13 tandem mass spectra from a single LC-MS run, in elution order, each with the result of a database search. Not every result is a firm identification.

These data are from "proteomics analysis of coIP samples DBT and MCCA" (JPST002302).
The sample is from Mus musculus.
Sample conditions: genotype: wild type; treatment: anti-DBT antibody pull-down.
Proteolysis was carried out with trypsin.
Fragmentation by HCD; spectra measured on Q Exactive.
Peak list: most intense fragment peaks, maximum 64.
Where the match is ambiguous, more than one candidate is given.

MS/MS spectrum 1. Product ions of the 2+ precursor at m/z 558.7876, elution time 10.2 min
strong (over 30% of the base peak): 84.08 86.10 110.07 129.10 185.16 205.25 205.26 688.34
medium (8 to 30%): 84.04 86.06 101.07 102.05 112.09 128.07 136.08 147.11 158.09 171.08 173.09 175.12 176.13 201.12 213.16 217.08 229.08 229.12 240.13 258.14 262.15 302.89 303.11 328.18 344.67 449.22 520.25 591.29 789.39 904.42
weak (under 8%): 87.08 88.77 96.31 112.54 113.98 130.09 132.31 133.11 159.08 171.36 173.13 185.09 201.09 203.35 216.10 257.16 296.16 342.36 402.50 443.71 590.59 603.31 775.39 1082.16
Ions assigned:
147.11	y1
449.22	y3
520.25	y4
591.29	y5
688.34	y6
344.67	y6(2+)
789.39	y7
904.42	y8
213.16	b2
328.18	b3
129.10	y1-H2O
130.09	y1-NH3
257.16	y2-H2O
258.14	y2-NH3
443.71	y8-H2O(2+)
185.16	a2
201.12	LD-CO internal
217.08	DT internal
229.12	LD internal
240.13	PAA internal
303.11	C(pam)Q internal
84.04	imm(Q-NH3)
84.08	imm(K-NH3)
86.10	imm(L/I)
101.07	imm(Q)
Potential peptides: {"VLDTPAAC(pam)QK": "75%"}
Measured neutral mass: 1115.561 Da

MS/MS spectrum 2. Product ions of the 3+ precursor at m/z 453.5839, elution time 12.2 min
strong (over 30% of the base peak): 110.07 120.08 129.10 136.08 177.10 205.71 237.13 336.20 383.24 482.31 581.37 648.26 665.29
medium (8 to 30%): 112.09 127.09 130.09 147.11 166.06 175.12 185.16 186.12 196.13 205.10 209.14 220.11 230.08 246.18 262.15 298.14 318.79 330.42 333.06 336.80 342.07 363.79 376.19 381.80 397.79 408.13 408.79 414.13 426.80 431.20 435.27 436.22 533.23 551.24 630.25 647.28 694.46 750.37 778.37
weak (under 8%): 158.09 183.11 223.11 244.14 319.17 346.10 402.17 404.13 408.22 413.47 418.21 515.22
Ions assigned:
147.11	y1
246.18	y2
383.24	y3
482.31	y4
581.37	y5
694.46	y6
186.12	b2
436.22	b4
551.24	b5
665.29	b6
778.37	b7
129.10	y1-H2O
130.09	y1-NH3
418.21	b4-H2O
533.23	b5-H2O
647.28	b6-H2O
648.26	b6-NH3
408.22	a4
750.37	a7
336.20	VVH internal
435.27	VVHV internal
110.07	imm(H)
136.08	imm(Y)
Potential peptides: {"KGSYN(deam)NIVVHVK": "80%", "KGSYNN(deam)IVVHVK": "15%"}
Taxon: Mus musculus | Measured neutral mass: 1357.730 Da

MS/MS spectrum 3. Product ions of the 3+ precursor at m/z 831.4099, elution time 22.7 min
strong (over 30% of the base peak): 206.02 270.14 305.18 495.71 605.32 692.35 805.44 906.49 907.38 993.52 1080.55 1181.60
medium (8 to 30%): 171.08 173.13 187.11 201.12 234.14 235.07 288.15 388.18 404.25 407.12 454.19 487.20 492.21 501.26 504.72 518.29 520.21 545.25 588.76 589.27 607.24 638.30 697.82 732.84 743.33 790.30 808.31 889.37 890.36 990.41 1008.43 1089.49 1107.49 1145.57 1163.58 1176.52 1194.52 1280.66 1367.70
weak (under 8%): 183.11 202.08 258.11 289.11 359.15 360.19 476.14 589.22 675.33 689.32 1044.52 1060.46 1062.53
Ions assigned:
1080.55	y11
993.52	y21(2+)
Potential peptides: {"GEPGYSEGARPGPPGPKGDPGLPGDK picked at isotope +3": "55%", "PAYGC(cam)EAETQIEDIKDLRPQR picked at isotope +3": "15%"}
Measured neutral mass: 2491.208 Da (M+3 peak)

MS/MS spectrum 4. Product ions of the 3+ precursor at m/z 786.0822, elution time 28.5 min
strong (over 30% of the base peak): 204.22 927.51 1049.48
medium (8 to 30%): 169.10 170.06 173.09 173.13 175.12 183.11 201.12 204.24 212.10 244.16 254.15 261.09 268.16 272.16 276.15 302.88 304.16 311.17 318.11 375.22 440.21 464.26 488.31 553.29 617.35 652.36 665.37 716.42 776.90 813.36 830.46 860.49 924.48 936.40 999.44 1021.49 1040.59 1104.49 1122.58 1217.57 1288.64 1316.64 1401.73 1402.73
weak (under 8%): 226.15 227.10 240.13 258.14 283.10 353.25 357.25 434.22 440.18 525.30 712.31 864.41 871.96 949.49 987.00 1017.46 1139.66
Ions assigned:
276.15	y2
375.22	y3
488.31	y4
617.35	y5
716.42	y6
830.46	y7
927.51	y8
464.26	y8(2+)
1040.59	y9
1139.66	y10
871.96	y17(2+)
201.12	b2
272.16	b3
1049.48	b11
1217.57	b13
1316.64	b14
258.14	y2-H2O
183.11	b2-H2O
254.15	b3-H2O
173.13	a2
244.16	a3
1021.49	a11
1288.64	a14
169.10	PA internal
212.10	PN internal
268.16	PAV internal
311.17	PNV internal
440.21	PNVE internal
553.29	PNVEI internal
652.36	PNVEIV internal
Potential peptides: {"ISAINDAGVGEPAVIPNVEIVEK with a sodium ion in place of a proton (+21.982 Da); the site is not settled": "90%"}
Taxon: Mus musculus | Measured neutral mass: 2355.225 Da

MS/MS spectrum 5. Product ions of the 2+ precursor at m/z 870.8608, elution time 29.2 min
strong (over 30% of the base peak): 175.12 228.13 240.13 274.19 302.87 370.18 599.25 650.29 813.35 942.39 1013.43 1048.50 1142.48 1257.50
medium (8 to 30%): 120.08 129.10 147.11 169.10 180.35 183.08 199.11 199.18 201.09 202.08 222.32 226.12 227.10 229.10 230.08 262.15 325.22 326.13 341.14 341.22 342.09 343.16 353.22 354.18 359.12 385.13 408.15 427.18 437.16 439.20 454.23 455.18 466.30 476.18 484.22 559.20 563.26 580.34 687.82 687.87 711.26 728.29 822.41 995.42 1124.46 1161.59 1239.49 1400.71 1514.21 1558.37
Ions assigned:
175.12	y1
274.19	y2
563.26	y4
650.29	y5
813.35	y6
942.39	y7
1013.43	y8
1142.48	y9
1257.50	y10
370.18	b3
484.22	b4
599.25	b5
728.29	b6
995.42	y8-H2O
1124.46	y9-H2O
1239.49	y10-H2O
711.26	b6-NH3
229.10	a2
183.08	EA-H2O internal
201.09	EA internal
202.08	ND-CO internal
228.13	LN internal
230.08	ND internal
341.22	LLN internal
343.16	LND internal
359.12	NDE internal
476.18	SC(cam)EV internal
Potential peptides: {"C(pyrocam)LLNDEAEYSC(cam)EVR": "70%"}
Measured neutral mass: 1739.707 Da

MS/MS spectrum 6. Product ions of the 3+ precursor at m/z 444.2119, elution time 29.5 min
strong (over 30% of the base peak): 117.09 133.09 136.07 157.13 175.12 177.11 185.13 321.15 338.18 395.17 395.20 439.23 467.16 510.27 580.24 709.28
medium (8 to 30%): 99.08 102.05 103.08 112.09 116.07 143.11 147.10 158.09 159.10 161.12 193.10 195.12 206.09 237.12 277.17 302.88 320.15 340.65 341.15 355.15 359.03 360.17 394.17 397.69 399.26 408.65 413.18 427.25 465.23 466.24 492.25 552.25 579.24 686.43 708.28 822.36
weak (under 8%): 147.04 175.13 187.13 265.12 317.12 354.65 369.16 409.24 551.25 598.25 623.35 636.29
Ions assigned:
175.12	y1
338.18	y2
439.23	y3
510.27	y4
623.35	y5
185.13	b2
708.28	b6
158.09	y1-NH3
321.15	y2-NH3
492.25	y4-H2O
157.13	a2
427.25	IEIA internal
102.05	imm(E)
112.09	imm(R-NH3)
136.07	imm(Y)
Potential peptides: {"LALDIEIATYR and an iron(III) ion in place of three protons (+52.911 Da), position not fixed by the fragments": "45%", "LALDLEIATYR with an iron(III) ion in place of three protons (+52.911 Da) (unlocalised)": "45%"}
Measured neutral mass: 1329.614 Da

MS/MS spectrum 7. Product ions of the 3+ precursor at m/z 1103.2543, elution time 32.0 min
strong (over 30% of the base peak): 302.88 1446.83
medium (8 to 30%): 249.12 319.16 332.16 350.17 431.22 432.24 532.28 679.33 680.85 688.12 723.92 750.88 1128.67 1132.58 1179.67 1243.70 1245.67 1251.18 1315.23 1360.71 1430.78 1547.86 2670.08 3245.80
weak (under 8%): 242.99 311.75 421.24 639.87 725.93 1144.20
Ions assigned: none
Potential peptides: none found
Measured neutral mass: 3306.741 Da

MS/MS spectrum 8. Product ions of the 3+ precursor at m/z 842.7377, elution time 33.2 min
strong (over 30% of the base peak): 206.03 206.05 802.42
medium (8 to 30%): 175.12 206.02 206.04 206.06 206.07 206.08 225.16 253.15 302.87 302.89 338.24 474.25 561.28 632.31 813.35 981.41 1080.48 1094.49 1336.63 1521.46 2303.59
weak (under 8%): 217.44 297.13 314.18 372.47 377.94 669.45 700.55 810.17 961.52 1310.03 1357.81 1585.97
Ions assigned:
175.12	y1
474.25	y4
561.28	y5
632.31	y6
802.42	y8
981.41	b8
1094.49	b9
1336.63	b11
813.35	b14(2+)
Potential peptides: {"AM(ox)FDHLSYLLEN(deam)SSVGLASPAMR": "70%", "AM(ox)FDHLSYLLENSSVGLASPAMR picked at isotope +1": "15%"}
Taxon: Mus musculus | Measured neutral mass: 2525.191 Da

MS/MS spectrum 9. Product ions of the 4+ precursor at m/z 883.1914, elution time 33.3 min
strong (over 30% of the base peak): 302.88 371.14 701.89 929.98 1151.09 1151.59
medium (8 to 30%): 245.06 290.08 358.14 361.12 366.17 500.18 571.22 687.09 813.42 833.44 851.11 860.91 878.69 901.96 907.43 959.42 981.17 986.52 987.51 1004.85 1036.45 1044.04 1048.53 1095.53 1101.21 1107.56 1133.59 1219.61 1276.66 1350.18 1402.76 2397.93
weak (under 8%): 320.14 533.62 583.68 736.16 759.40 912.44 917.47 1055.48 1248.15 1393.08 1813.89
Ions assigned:
1133.59	y9
1402.76	y11
701.89	y11(2+)
759.40	y12(2+)
929.98	y15(2+)
986.52	y16(2+)
1107.56	y18(2+)
1151.09	y19(2+)
1219.61	y20(2+)
813.42	y20(3+)
851.11	y21(3+)
912.44	b23(3+)
371.14	b3-NH3
500.18	b4-NH3
571.22	b5-NH3
959.42	b8-H2O
290.08	C(cam)E internal
361.12	C(cam)EA internal
1151.59	y19(2+) 13C
Potential peptides: {"QVC(cam)EALEFLHSQNIGHFDIRPENIIYQTR picked at isotope +2": "80%", "QVC(cam)EALEFLHSQN(deam)IGHFDIRPENIIYQTR picked at isotope +1": "5%"}
Taxon: Mus musculus | Measured neutral mass: 3528.736 Da (M+2 peak)

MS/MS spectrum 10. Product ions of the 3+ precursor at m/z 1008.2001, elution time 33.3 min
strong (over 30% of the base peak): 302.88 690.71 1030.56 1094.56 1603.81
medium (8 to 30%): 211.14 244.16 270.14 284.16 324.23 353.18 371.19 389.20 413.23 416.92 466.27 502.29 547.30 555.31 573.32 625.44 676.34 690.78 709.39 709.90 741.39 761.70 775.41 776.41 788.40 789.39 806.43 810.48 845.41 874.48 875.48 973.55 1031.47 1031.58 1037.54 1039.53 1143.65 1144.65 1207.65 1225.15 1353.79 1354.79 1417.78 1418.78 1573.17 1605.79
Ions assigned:
244.16	y2
547.30	y4
676.34	y5
775.41	y6
874.48	y7
1037.54	y8
1094.56	y9
1207.65	y10
1417.78	y12
709.39	y12(2+)
389.20	b4
502.29	b5
573.32	b6
1603.81	b16
810.48	y7-CH4SO
973.55	y8-CH4SO
1030.56	y9-CH4SO
1143.65	y10-CH4SO
1353.79	y12-CH4SO
270.14	b3-H2O
371.19	b4-H2O
555.31	b6-H2O
741.39	b7-H2O
324.23	PII internal
709.90	y12(2+) 13C
776.41	y6 13C
1354.79	y12-CH4SO 13C
1418.78	y12 13C
Potential peptides: {"SSITLAWGKPVYDGGAPIIGYVVEM(ox)RPK picked at isotope +2": "90%"}
Chemical formula: C139H218N34O39S | Intensity explained: 57% | Taxon: Mus musculus | Measured neutral mass: 3021.578 Da (M+2 peak)

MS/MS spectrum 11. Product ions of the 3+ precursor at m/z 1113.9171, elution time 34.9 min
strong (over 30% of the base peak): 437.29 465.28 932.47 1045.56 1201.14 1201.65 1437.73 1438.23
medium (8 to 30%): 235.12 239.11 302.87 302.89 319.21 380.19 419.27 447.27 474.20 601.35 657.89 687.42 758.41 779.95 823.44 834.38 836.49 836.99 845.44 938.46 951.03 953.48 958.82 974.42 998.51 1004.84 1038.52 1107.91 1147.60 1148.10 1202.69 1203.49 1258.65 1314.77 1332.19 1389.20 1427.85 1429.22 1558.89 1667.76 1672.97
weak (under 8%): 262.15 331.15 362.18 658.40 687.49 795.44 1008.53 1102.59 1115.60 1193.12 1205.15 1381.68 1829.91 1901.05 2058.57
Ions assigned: none
Potential peptides: unknown
Measured neutral mass: 3338.729 Da

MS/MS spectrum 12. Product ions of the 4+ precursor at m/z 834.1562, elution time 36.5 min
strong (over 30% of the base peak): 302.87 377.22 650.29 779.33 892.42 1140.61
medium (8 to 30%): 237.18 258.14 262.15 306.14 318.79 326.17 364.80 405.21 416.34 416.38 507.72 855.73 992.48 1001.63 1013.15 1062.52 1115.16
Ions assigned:
262.15	y2
650.29	y5
779.33	y6
892.42	y7
1062.52	y9
306.14	b3-H2O
405.21	b4-H2O
326.17	PVE internal
377.22	FTK internal
Potential peptides: {"EPPVEFTKPLEDQTVEEEATAVLEC(cam)EVSR picked at isotope +2": "60%"}
Measured neutral mass: 3332.596 Da (M+2 peak)

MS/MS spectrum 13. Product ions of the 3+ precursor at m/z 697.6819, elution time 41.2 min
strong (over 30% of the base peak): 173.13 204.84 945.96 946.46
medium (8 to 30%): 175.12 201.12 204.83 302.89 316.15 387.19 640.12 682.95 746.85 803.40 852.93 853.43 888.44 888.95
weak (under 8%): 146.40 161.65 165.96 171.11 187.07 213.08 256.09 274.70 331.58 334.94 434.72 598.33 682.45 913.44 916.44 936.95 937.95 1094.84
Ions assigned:
175.12	y1
598.33	y4
746.85	y12(2+)
803.40	y13(2+)
852.93	y14(2+)
888.44	y15(2+)
945.96	y16(2+)
201.12	b2
316.15	b3
387.19	b4
936.95	y16-H2O(2+)
173.13	a2
171.11	AV internal
187.07	DA internal
853.43	y14(2+) 13C
888.95	y15(2+) 13C
946.46	y16(2+) 13C
Potential peptides: {"SLDAVITNLTQGEEYLFR + a sodium ion in place of a proton (+21.982 Da) (site open)": "40%"}
Measured neutral mass: 2090.024 Da